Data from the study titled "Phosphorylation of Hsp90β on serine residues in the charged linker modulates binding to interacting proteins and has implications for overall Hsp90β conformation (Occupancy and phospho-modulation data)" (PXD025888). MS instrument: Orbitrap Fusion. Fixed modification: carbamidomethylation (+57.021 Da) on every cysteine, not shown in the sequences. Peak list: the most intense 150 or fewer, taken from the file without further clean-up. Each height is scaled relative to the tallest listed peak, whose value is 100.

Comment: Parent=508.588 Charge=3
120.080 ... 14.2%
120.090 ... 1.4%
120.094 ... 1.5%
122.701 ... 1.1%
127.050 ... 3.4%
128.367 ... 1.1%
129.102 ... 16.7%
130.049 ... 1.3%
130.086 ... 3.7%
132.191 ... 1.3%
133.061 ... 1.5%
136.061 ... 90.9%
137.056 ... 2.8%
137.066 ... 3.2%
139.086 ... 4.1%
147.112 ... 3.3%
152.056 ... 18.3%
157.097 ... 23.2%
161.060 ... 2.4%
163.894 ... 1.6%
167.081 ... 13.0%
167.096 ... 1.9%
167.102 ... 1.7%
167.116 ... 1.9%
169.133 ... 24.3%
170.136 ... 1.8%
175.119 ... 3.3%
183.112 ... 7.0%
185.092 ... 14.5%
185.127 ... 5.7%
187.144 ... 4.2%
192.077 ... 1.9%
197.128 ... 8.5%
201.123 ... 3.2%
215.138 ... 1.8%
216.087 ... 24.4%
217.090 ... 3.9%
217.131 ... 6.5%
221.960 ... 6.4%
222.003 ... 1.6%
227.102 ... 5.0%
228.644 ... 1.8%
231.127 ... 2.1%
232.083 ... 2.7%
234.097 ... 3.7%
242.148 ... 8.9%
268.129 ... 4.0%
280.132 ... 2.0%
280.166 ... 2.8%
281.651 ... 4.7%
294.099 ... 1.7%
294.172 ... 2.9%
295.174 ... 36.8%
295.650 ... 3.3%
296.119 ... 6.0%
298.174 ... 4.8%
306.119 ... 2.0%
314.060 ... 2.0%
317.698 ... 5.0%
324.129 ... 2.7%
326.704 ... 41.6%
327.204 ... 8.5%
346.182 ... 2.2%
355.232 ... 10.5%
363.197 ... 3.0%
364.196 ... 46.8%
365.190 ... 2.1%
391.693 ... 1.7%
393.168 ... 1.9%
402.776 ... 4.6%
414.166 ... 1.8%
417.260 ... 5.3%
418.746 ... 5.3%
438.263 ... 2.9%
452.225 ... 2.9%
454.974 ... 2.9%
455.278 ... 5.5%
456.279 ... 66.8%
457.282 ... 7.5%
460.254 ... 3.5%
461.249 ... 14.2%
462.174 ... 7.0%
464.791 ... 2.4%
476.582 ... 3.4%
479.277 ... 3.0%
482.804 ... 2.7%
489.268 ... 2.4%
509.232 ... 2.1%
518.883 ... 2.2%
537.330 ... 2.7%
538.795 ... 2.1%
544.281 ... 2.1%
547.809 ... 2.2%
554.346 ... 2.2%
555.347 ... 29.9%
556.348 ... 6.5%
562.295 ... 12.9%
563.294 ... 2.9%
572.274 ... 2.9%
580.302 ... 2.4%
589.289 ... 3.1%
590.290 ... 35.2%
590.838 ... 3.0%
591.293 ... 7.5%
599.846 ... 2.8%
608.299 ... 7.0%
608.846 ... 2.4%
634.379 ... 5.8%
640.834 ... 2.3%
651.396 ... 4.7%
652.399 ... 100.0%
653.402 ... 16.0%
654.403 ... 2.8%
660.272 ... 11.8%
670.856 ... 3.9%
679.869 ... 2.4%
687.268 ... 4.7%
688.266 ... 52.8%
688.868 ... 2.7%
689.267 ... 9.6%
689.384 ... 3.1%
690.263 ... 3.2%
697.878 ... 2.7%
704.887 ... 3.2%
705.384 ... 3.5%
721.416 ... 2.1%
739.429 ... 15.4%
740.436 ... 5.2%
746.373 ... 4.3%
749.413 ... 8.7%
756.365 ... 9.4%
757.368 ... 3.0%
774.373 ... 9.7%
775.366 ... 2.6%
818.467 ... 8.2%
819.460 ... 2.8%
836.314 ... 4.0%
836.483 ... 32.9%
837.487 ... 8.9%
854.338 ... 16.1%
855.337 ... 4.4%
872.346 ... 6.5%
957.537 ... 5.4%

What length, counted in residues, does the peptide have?
Residues: 13.

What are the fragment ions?
185.127 y(1) +R[+10.0083]
242.148 y(2) +G
355.232 y(3) +L
456.279 y(4) +T
228.644 y(4)(2+)
555.347 y(5) +V
652.399 y(6) +P
326.704 y(6)(2+)
739.429 y(7) +S
836.483 y(8) +P
418.746 y(8)(2+)
295.174 b(2) +R[+10.0083]Q
462.174 b(3) +S[+79.9663]
688.266 b(5) +PE
872.346 b(7) +PS
167.116 y(1)-H2O
438.263 y(4)-H2O
317.698 y(6)-H2O(2+)
721.416 y(7)-H2O
818.467 y(8)-H2O
819.460 y(8)-NH3
139.086 b(2)-H2O(2+)
364.196 b(3)-H3PO4
461.249 b(4)-H3PO4
231.127 b(4)-H3PO4(2+)
590.290 b(5)-H3PO4
295.650 b(5)-H3PO4(2+)
774.373 b(7)-H3PO4
854.338 b(7)-H2O
660.272 a(5)
157.097 internal-PS-CO
167.081 internal-PS-H2O
169.133 internal-PV-CO
183.112 internal-VT-H2O
185.092 internal-PS
187.144 internal-TL-CO
197.128 internal-PV
201.123 internal-VT
215.138 internal-TL
227.102 internal-PE
280.166 internal-PVT-H2O
298.174 internal-PVT
170.136 internal-PV-CO 13C
327.204 y(6)(2+) 13C
457.282 y(4) 13C
556.348 y(5) 13C
591.293 b(5)-H3PO4 13C
653.402 y(6) 13C
654.403 y(6) 13C2
689.267 b(5) 13C
690.263 b(5) 13C2
740.436 y(7) 13C
775.366 b(7)-H3PO4 13C
837.487 y(8) 13C
855.337 b(7)-H2O 13C

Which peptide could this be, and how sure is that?
R[+10.0083]QS[+79.9663]PEPSPVTLGR[+10.0083]
Certainty: very high

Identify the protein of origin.
Bromodomain adjacent to zinc finger domain protein 1A (BAZ1A, Q9NRL2), residues 1411 to 1423.